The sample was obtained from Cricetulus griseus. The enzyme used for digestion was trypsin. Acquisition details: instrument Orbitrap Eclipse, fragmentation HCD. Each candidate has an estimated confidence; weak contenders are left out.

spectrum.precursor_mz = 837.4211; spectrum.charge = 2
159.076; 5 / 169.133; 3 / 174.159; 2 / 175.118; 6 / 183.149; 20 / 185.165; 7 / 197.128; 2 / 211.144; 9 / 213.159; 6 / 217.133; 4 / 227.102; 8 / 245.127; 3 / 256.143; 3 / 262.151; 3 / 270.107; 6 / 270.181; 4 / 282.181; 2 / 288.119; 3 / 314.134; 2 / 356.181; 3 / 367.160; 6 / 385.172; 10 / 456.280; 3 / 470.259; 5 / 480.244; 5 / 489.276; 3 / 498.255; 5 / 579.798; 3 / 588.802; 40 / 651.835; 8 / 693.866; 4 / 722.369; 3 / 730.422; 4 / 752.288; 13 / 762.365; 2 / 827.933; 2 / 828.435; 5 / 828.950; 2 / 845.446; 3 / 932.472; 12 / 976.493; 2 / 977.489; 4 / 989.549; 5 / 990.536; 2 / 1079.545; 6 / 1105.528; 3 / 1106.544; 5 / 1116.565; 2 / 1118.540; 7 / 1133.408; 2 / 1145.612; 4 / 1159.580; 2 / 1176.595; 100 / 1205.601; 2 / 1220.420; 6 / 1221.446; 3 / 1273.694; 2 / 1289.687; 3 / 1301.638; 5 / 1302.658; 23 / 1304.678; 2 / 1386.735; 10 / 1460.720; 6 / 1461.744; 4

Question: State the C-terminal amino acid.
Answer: R (arginine).

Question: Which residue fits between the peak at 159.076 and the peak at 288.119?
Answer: With a residue mass of 129.043, glutamate (E) matches the gap of 129.043.

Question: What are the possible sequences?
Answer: ASEPIPFSDLQQVSR - 0.99

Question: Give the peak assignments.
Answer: y(1) (175.118); y(2) (262.151); y(4) (489.276); y(6) (730.422); y(7) (845.446); y(8) (932.472); y(9) (1079.545); y(10) (1176.595); y(10)++ (588.802); y(11) (1289.687); y(12) (1386.735); y(12)++ (693.866); b(2) (159.076); b(3) (288.119); b(4) (385.172); b(5) (498.255); y(2)-NH3 (245.127); y(10)-NH3 (1159.580); y(10)-H2O++ (579.798); b(3)-H2O (270.107); b(4)-H2O (367.160); b(5)-H2O (480.244); a(5) (470.259); int PI-CO (183.149); int PI (211.144); int EP (227.102); int SEP (314.134)